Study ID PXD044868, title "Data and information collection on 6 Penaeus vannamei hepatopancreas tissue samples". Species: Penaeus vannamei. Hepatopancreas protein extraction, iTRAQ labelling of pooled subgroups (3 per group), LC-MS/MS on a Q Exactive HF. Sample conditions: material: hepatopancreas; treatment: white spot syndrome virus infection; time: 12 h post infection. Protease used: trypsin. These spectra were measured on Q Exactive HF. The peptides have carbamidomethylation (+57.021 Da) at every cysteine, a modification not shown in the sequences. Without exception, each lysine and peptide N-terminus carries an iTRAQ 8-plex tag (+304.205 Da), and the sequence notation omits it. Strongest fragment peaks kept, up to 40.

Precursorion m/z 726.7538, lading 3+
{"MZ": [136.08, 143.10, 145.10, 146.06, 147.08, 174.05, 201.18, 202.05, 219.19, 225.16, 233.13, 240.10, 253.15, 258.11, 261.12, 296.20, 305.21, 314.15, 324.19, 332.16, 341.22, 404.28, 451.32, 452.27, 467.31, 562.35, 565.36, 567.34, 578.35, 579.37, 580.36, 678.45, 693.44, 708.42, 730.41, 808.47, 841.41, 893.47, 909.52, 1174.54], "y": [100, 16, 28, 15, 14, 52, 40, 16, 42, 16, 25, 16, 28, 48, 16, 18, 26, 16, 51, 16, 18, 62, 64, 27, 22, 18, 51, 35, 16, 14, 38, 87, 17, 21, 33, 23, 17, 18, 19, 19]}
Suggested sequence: FLLPFSPYTN(deam)LEK
Est. probability: 90%
Runners-up: FLLPFSPYTNLEK as its M+1 isotope (prob. 5%)
Molecular formula: C91[13C]14H160N20[15N]2O27 | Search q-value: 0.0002 | Source protein: Nose resistant to fluoxetine protein 6 (C7M84_009087, A0A3R7MMH9) | Residues: 155-167 | Protein's organism: Penaeus vannamei | Residues whose order the peaks leave open: F1-L2, P4-Y8
Peak labels under the best match: y1 451.32 | y2 580.36 | y3 693.44 | y4 808.47 | y5 909.52 | b2 565.36 | b3 678.45 | y2-H2O 562.35 | int. PFS-H2O 314.15 | int. PFS 332.16 | immonium Y 136.08 | cleaved tag 305.21